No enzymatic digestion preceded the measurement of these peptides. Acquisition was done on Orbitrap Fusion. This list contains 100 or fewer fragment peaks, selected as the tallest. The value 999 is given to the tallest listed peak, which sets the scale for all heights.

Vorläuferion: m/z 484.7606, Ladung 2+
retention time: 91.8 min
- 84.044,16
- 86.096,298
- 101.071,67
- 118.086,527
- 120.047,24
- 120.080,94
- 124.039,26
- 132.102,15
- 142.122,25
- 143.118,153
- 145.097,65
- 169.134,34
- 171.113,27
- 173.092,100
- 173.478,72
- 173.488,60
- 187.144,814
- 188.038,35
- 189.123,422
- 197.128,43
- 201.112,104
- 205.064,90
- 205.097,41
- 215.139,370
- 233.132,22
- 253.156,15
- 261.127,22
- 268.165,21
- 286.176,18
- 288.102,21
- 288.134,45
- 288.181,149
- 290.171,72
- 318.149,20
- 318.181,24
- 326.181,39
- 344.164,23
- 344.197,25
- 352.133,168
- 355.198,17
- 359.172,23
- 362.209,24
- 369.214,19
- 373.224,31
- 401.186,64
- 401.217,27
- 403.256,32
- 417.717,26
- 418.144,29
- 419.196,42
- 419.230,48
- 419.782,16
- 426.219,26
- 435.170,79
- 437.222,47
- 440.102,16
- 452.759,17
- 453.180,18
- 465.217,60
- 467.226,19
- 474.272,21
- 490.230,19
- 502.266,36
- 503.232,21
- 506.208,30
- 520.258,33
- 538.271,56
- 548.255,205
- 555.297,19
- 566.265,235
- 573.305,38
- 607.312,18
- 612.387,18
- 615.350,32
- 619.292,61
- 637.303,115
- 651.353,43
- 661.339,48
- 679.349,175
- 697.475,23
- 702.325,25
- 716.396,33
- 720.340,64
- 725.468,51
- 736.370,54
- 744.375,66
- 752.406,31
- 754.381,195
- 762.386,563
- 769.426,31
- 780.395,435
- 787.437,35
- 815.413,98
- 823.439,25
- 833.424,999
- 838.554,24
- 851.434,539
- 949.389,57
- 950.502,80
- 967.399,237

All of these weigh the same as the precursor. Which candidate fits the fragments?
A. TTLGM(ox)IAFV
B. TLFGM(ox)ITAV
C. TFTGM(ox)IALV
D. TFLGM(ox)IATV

Choose B, TLFGM(ox)ITAV.

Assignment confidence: almost certain, 99%
Peak annotations: y1 118.09, y2 189.12, y3 290.17, y4 403.26, y6 607.31, y7 754.38, b2 215.14, b3 362.21, b4 419.23, b5 566.27, b6 679.35, b7 780.40, b8 851.43, y2-H2O 171.11, y7-H2O 736.37, b2-H2O 197.13, b3-H2O 344.20, b4-H2O 401.22, b5-CH4SO 502.27, b5-H2O 548.26, b6-CH4SO 615.35, b6-H2O 661.34, b7-CH4SO 716.40, b7-H2O 762.39, b8-CH4SO 787.44, b8-H2O 833.42, a2 187.14, a5 538.27, a6 651.35, a7 752.41, a8 823.44, parent-CH4SO²⁺ 452.76, internal TA-CO 145.10, internal TA 173.09, internal GM(ox) 205.06, internal FG 205.10, internal M(ox)I-CO 233.13, internal M(ox)I 261.13, internal ITA-H2O 268.17, internal ITA 286.18, internal GM(ox)I 318.15, internal LFG 318.18, internal FGM(ox) 352.13, internal GM(ox)IT 419.20, internal LFGM(ox) 465.22, imm(L/I) 86.10, imm(F) 120.08